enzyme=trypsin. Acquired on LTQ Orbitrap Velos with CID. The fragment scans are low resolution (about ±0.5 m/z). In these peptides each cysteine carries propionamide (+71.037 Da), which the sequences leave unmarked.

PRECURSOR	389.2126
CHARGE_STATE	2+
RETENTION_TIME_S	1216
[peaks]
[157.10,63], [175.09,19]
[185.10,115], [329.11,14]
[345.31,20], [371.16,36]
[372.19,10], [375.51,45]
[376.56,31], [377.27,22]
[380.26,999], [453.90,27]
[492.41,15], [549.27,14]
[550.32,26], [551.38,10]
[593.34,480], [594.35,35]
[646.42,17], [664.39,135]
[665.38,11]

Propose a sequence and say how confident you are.
- IATDMVK | 99%

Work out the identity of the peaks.
y3 at 377.27, y5 at 593.34, y6 at 664.39, b2 at 185.10, a2 at 157.10, p-H2O²⁺ at 380.26, y5 iso1 at 594.35, y6 iso1 at 665.38

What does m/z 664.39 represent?
The peak at m/z 664.39 belongs to y6, i.e. the last 6 residues (ATDMVK), charge 1+.

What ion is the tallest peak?
The annotation at m/z 380.26 is p-H2O²⁺, which stands for the whole peptide after loss of water.

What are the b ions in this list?
b2.